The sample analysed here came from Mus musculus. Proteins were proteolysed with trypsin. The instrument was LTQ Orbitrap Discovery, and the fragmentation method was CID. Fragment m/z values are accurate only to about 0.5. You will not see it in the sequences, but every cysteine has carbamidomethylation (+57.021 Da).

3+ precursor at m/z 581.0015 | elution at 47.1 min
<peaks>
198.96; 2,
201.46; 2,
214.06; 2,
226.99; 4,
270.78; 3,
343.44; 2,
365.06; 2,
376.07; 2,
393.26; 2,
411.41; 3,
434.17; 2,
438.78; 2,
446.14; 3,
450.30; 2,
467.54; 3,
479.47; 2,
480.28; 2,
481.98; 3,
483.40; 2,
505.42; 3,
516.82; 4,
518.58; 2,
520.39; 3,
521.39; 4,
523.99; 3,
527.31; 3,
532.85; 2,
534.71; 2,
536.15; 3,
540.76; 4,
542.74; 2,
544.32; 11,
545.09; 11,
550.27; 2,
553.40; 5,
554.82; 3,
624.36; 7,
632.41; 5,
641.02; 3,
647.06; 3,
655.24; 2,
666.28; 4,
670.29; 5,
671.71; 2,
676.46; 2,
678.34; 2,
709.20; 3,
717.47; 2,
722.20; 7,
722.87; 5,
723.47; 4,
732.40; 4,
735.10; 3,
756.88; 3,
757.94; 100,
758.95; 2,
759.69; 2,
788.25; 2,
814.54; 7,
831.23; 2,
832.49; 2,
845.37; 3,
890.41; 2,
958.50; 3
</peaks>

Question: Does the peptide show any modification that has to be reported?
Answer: No modifications to list.

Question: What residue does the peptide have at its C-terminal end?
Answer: Arginine [R].

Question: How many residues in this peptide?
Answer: Residue count: 14.

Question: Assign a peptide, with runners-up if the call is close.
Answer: IIAYQQKLLNYFAR, 0.99

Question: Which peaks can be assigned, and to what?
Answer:
- 670.29: y5
- 641.02: y10^2
- 757.94: y12^2
- 814.54: y13^2
- 226.99: b2
- 845.37: b7
- 958.50: b8

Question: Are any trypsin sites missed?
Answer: The count is 1, after K7.